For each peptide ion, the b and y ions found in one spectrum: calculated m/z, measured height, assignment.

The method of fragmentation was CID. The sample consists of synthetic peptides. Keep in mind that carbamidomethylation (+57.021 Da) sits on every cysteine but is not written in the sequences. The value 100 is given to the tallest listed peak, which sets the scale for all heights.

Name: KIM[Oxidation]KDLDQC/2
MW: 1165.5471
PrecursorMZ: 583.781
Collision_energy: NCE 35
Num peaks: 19
179.0485 31 y1
242.1863 8 b2
307.1071 29 y2
389.2217 13 b3
422.1340 12 y3
430.7310 9 b7^2+
463.1913 20 y7^2+
494.7602 30 b8^2+
517.3167 12 b4
519.7333 13 y8^2+
535.2181 17 y4
632.3436 18 b5
650.2450 17 y5
745.4277 20 b6
778.3400 15 y6
860.4546 100 b7
925.3754 29 y7
988.5132 58 b8
1038.4595 39 y8

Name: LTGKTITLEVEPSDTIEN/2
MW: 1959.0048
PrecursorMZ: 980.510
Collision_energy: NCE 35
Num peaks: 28
476.2351 2 y4
501.3031 2 b5
591.2620 1 y5
614.3872 13 b6
715.4349 9 b7
742.8958 2 b14^2+
775.3469 92 y7
793.4196 3 b15^2+
828.5189 39 b8
844.9331 2 y15^2+
849.9617 6 b16^2+
873.4438 7 y16^2+
904.3894 41 y8
914.4829 19 b17^2+
923.9677 2 y17^2+
957.5615 19 b9
1003.4578 9 y9
1056.6299 55 b10
1132.5005 27 y10
1185.6725 100 b11
1245.5845 7 y11
1282.7253 1 b12
1346.6322 11 y12
1369.7573 2 b13
1484.7843 6 b14
1560.7639 1 y14
1585.8319 3 b15
1698.9160 9 b16

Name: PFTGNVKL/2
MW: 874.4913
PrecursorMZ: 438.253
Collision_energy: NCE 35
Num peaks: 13
132.1019 6 y1
245.1284 38 b2
260.1969 11 y2
346.1761 11 b3
359.2653 3 y3
372.7056 17 b7^2+
403.1976 3 b4
517.2405 6 b5
530.3297 14 y5
616.3090 41 b6
631.3774 100 y6
744.4039 21 b7
778.4457 19 y7

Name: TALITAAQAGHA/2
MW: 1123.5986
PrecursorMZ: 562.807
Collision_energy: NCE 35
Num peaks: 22
173.0921 6 b2
227.1139 8 y2
284.1353 10 y3
286.1761 29 b3
355.1725 21 y4
399.2602 36 b4
420.2221 9 y9^2+
476.7642 27 y10^2+
483.2310 28 y5
500.3079 18 b5
512.2827 1 y11^2+
518.2827 23 b11^2+
554.2681 68 y6
571.3450 6 b6
625.3052 45 y7
642.3821 12 b7
726.3529 100 y8
770.4407 12 b8
839.4370 34 y9
841.4778 9 b9
898.4993 11 b10
952.5211 18 y10

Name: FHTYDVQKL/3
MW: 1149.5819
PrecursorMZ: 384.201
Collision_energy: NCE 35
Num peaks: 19
132.1019 43 y1
194.6314 11 y3^2+
244.1656 43 y4^2+
260.1969 23 y2
275.1264 9 b4^2+
285.1346 11 b2
301.6790 20 y5^2+
332.6399 83 b5^2+
388.2554 11 y3
433.7346 6 y7^2+
446.2034 14 b7^2+
487.3239 54 y4
502.2640 34 y8^2+
510.2509 26 b8^2+
549.2456 20 b4
602.3508 14 y5
664.2725 100 b5
763.3409 9 b6
891.3995 3 b7

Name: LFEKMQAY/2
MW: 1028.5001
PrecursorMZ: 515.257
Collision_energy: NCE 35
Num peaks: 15
182.0812 21 y1
253.1183 14 y2
261.1598 36 b2
381.1768 5 y3
385.1811 2 y6^2+
389.2018 1 b6^2+
390.2024 9 b3
424.7204 39 b7^2+
458.7153 9 y7^2+
640.3123 16 y5
649.3378 4 b5
769.3549 100 y6
777.3964 21 b6
848.4335 42 b7
916.4233 7 y7

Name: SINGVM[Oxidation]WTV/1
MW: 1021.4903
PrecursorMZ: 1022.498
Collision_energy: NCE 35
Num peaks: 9
405.2133 4 y3
471.2562 6 b5
552.2487 79 y4
618.2916 36 b6
651.3171 6 y5
708.3385 11 y6
804.3709 82 b7
822.3815 100 y7
905.4186 72 b8

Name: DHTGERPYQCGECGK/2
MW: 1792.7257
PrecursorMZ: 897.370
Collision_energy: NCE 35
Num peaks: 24
253.0931 1 b2
354.1408 1 b3
364.1649 6 y3
540.2049 3 b5
550.2290 4 y5
692.2927 1 y11^2+
696.3060 9 b6
710.2596 5 y6
715.7913 3 b12^2+
720.8033 3 y12^2+
771.3272 11 y13^2+
795.8066 6 b13^2+
824.3174 8 b14^2+
838.3182 2 y7
839.8567 100 y14^2+
956.4221 6 b8
1084.4806 7 b9
1098.4343 9 y9
1244.5114 2 b10
1254.5354 6 y10
1301.5327 2 b11
1430.5753 8 b12
1440.5995 3 y12
1541.6471 2 y13

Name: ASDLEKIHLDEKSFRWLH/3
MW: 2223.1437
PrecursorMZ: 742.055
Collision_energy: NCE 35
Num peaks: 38
274.1034 3 b3
387.1874 1 b4
423.2245 2 y6^2+
447.7376 2 b8^2+
455.2401 2 y3
487.2720 8 y7^2+
504.2797 2 b9^2+
516.2300 6 b5
551.7933 34 y8^2+
561.7931 7 b10^2+
609.3067 5 y9^2+
611.3412 5 y4
626.3144 6 b11^2+
644.3250 4 b6
665.8488 13 y10^2+
690.3619 30 b12^2+
733.8779 4 b13^2+
734.3782 8 y11^2+
757.4091 8 b7
758.4097 10 y5
790.9202 23 y12^2+
807.4121 2 b14^2+
845.4417 23 y6
854.9677 29 y13^2+
885.4626 5 b15^2+
894.4680 6 b8
919.4890 24 y14^2+
973.5366 4 y7
976.0311 5 y15^2+
978.5023 7 b16^2+
1007.5520 5 b9
1033.5446 12 y16^2+
1035.0443 100 b17^2+
1102.5792 6 y8
1122.5790 17 b10
1217.6062 3 y9
1251.6216 4 b11
1330.6902 1 y10

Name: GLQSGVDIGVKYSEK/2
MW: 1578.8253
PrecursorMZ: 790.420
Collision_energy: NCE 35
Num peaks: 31
276.1554 8 y2
299.1714 12 b3
363.1874 12 y3
386.2034 8 b4
443.2249 8 b5
462.2635 12 y8^2+
526.2507 25 y4
527.7982 8 b11^2+
542.2933 25 b6
569.3112 12 y10^2+
609.3299 8 b12^2+
641.3379 33 y12^2+
654.3457 42 y5
657.3203 50 b7
705.3672 79 y13^2+
717.3672 29 b14^2+
753.4141 58 y6
761.9092 62 y14^2+
770.4043 25 b8
810.4356 100 y7
827.4258 12 b9
923.5197 92 y8
926.4942 25 b10
1038.5466 67 y9
1054.5891 4 b11
1137.6150 29 y10
1194.6365 50 y11
1217.6525 21 b12
1281.6685 54 y12
1304.6844 8 b13
1433.7271 25 b14